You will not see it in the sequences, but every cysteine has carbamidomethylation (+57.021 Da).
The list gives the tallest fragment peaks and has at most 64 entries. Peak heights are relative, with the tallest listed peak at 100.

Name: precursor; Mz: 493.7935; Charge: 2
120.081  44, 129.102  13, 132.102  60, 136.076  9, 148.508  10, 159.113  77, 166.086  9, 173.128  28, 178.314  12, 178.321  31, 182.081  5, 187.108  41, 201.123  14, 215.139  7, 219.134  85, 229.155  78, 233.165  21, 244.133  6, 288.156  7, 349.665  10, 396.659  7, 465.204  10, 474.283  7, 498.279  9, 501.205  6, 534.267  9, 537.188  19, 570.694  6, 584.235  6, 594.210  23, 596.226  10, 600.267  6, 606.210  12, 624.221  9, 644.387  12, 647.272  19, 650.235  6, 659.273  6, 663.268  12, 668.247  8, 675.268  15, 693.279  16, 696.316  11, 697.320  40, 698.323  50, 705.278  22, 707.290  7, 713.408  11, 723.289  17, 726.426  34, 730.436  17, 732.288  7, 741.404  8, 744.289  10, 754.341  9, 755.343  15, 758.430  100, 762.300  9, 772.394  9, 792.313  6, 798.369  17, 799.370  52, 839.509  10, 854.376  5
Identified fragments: y(1) at 132.102 | y(2) at 229.155 | y(7) at 726.426 | y(8) at 839.509 | b(4) at 474.283 | b(6) at 644.387 | b(7) at 758.430 | b(7)-NH3 at 741.404 | a(2) at 233.165 | a(7) at 730.436 | imm F at 120.081
Candidate sequences: {"FLGRVANPL": "99%"}
PTMs: none | Monoisotopic mass: 985.5709 Da | Bonds covered: 6 of 8 | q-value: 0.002 | Protein's organism: Homo sapiens | Observed mass: 985.572 Da | Cleavage: one end was not made by the enzyme

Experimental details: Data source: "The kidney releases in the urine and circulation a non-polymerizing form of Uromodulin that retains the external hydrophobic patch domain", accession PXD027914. The sample was sourced from Homo sapiens. Conditions of this sample: method: Orbitrap Fusion Lumos, chymotrypsin digest, EThcD. Digestion: chymotrypsin. Fragmentation | HCD.